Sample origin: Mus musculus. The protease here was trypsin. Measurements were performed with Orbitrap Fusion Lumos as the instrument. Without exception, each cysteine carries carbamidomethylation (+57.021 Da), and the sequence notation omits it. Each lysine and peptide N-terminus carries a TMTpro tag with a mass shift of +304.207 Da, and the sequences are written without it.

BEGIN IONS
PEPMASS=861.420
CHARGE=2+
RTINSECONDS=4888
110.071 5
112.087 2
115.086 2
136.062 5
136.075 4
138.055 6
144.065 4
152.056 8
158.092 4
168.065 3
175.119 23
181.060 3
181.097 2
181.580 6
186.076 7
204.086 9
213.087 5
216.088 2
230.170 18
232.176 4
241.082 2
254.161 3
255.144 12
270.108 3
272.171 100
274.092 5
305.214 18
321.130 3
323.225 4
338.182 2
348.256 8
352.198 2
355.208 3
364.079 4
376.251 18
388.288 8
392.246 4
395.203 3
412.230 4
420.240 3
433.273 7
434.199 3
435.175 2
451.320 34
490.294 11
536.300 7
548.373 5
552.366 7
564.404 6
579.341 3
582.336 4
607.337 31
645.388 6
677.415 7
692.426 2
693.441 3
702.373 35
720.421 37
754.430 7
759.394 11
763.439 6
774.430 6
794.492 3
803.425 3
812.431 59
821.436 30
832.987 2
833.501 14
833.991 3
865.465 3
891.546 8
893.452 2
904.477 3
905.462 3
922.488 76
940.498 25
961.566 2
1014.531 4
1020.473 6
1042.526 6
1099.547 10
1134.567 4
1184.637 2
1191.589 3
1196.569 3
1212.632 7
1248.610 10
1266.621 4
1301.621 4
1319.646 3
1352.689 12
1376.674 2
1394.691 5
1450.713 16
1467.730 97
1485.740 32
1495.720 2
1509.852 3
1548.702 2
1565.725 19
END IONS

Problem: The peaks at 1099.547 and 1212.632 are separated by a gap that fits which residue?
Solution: Measured gap 113.085 versus residue mass 113.084: a match to leucine or isoleucine (L/I).

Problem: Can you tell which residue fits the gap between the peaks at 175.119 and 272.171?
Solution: gap=97.052; residue=proline (P); residue mass=97.053

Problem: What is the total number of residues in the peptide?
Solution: Its length is 14 residues.

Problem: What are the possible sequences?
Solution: AGGPDGPWGIGT[Phospho]PR - confident, 99%

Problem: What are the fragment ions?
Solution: [(272.171, "y2"), (922.488, "y9-H3PO4"), (812.431, "precursor-H3PO4++"), (702.373, "b5"), (175.119, "y1"), (376.251, "b1"), (305.214, "intact tag"), (255.144, "y2-NH3"), (1352.689, "b12-H3PO4"), (759.394, "b6"), (490.294, "b3"), (1099.547, "b9"), (1248.610, "y13-H3PO4"), (348.256, "a1"), (433.273, "b2"), (1212.632, "b10"), (1042.526, "b8"), (1020.473, "y9"), (213.087, "int PD"), (1014.531, "a8"), (412.230, "y4-H3PO4"), (582.336, "y6-H3PO4"), (1134.567, "y11-H3PO4"), (158.092, "y1-NH3"), (355.208, "y3-H3PO4"), (254.161, "y2-H2O"), (270.108, "int GPD"), (865.465, "y8-H3PO4"), (1191.589, "y12-H3PO4"), (112.087, "imm(R-NH3)"), (435.175, "y3-H2O"), (1184.637, "a10")]

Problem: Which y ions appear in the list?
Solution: y1, y2 and y9.

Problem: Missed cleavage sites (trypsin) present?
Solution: None were missed.